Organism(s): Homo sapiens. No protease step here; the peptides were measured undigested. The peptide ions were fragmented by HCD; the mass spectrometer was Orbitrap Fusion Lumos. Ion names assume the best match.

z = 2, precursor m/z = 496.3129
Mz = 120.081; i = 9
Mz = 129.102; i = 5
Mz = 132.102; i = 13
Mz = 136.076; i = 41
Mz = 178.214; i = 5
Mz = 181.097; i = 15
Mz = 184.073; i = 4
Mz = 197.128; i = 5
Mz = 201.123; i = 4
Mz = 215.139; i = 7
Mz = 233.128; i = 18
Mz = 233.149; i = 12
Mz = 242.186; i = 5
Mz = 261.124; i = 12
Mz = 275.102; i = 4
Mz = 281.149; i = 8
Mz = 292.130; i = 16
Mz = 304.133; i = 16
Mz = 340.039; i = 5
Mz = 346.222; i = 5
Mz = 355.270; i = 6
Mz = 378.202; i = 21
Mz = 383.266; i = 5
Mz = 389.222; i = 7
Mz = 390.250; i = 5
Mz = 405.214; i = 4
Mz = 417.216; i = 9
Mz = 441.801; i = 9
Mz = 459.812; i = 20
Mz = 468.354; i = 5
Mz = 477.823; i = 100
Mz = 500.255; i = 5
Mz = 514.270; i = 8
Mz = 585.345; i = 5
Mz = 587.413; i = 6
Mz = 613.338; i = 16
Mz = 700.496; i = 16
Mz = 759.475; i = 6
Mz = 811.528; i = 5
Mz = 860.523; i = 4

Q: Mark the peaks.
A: 132.102 y(1) | 233.149 y(2) | 587.413 y(5) | 700.496 y(6) | 292.130 b(2) | 405.214 b(3) | 759.475 b(6) | 860.523 b(7) | 215.139 y(2)-H2O | 811.528 y(7)-NH3 | 275.102 b(2)-NH3 | 355.270 int. LKI | 468.354 int. LKIL | 136.076 imm. Y

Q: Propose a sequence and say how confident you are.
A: YQLKILTL
Estimated probability: 95%
Also possible: none close

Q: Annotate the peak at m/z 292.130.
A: Identity of m/z 292.130: b(2) - the first 2 residues (YQ), charge 1+.

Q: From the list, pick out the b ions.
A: b2, b3, b6 and b7.

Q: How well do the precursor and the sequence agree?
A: The theoretical m/z is 496.3130, which gives an error of -0.1 ppm.

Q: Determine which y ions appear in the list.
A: y1, y2, y5 and y6.